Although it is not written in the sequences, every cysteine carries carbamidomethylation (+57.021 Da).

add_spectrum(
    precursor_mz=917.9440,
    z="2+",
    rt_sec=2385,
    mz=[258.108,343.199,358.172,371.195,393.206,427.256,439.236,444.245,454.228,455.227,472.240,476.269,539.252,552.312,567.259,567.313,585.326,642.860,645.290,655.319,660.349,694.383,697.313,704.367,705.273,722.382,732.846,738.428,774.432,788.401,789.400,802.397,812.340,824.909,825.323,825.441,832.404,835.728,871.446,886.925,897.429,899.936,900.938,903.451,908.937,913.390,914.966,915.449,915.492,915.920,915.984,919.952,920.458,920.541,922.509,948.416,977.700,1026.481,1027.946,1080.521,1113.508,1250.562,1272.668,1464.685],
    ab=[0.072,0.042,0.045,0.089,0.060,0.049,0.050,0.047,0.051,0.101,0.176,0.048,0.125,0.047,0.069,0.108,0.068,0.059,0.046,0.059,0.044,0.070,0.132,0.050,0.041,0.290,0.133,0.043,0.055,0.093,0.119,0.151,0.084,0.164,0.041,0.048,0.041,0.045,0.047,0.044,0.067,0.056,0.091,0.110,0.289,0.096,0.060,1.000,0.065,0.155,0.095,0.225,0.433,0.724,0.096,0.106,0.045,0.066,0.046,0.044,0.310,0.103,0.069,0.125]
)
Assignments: 439.236 (y3 +YTR) | 697.313 (y5 +EE) | 812.340 (y6 +D) | 913.390 (y7 +T) | 1026.481 (y8 +I) | 1113.508 (y9 +S) | 1250.562 (y10 +H) | 1464.685 (y12 +TL) | 732.846 (y12(2+)) | 789.400 (y13(2+) +I) | 824.909 (y14(2+) +A) | 258.108 (b3 +GEA) | 371.195 (b4 +I) | 472.240 (b5 +T) | 585.326 (b6 +L) | 722.382 (b7 +H) | 922.509 (b9 +SI) | 454.228 (b5-H2O) | 567.313 (b6-H2O) | 704.367 (b7-H2O) | 343.199 (a4) | 444.245 (a5) | 908.937 (precursor-H2O(2+))
Rank 1: GEAITLHSITDEEYTR [toss-up]; else GEAITIHSITDEEYTR [toss-up]
Neutral mass: 1833.873 Da

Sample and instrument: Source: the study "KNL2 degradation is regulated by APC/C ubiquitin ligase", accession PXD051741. Sample from Arabidopsis thaliana. Experimental condition: extract: IgG bead affinity purification, in-gel tryptic digest. Digestion of the proteins employed trypsin. These spectra were measured on maXis.